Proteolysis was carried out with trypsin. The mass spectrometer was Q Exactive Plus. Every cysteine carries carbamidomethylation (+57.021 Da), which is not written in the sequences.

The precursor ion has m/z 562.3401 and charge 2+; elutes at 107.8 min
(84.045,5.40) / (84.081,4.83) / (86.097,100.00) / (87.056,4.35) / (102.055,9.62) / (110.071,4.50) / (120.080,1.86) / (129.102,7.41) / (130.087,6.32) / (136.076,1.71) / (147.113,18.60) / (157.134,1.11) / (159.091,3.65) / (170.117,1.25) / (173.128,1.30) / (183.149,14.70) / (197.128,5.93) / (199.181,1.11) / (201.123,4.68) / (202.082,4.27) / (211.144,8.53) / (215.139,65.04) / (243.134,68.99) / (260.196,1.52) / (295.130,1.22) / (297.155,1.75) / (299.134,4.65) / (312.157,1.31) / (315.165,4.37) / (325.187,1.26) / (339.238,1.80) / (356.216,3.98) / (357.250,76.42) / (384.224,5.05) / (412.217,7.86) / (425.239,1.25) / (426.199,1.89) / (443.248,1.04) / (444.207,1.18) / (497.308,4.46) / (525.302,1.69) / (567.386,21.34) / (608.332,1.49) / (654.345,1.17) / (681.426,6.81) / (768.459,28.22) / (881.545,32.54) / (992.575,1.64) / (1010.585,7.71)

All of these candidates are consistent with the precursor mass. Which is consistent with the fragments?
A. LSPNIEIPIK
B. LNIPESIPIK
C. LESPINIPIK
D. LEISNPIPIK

D
Count of matched b and y ions: 8 for A, 5 for B, 7 for C and 12 for D.

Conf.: very strong
Peak assignments: 84.045 imm. E-H2O, 84.081 imm. K-NH3, 86.097 imm. L/I, 87.056 imm. N, 102.055 imm. E, 129.102 y1-H2O, 130.087 y1-NH3, 147.113 y1, 173.128 int. IS-CO, 183.149 int. PI-CO, 201.123 int. IS, 202.082 int. SN, 211.144 int. PI, 215.139 a2, 243.134 b2, 260.196 y2, 297.155 int. ISN-H2O, 299.134 int. SNP, 315.165 int. ISN, 325.187 int. NPI, 339.238 y3-H2O, 356.216 b3, 357.250 y3, 412.217 int. ISNP, 425.239 b4-H2O, 443.248 b4, 444.207 int. EISN, 567.386 y5, 654.345 b6, 681.426 y6, 768.459 y7, 881.545 y8, 992.575 y9-H2O, 1010.585 y9